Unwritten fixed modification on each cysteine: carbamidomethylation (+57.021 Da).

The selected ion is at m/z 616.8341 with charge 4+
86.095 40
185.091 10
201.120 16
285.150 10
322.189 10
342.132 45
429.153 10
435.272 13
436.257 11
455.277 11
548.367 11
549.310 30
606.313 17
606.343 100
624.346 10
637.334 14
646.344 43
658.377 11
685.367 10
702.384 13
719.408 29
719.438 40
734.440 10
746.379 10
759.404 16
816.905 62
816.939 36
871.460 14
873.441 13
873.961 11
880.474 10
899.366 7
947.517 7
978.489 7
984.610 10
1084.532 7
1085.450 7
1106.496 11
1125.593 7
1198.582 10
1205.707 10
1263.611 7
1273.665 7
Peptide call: ILAHLWHLGYSPEDIIGNIFR, 99%
Mods: none
Calculated mass: 2463.3063 Da
Precursor error: +0.4 ppm
Share of listed intensity explained: 55%
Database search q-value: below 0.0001
Source protein: Replication factor C subunit 2 (RFC2, P35250)
Organism: Homo sapiens
Order not fixed by the main ion series: I1-H4, L5-W6, L8-S11, P12-E13, N18-I19, F20-R21
Peak identities: 322.19 is y2; 549.31 is y4; 606.34 is y5; 719.41 is y6; 947.52 is y8; 435.27 is b4; 734.44 is b6; 436.26 is b7^2; 646.34 is b11^2; 759.40 is b13^2; 816.91 is b14^2; 873.44 is b15^2; 702.38 is y6-NH3; 1273.67 is b11-H2O; 637.33 is b11-H2O^2; 185.09 is int SP; 86.10 is imm L/I

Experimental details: The biological source of the sample is Homo sapiens. Sample details: material: induced pluripotent stem cells; strain: 32R1-P32. Digestion was done with trypsin. Analysis was carried out on TripleTOF 5600.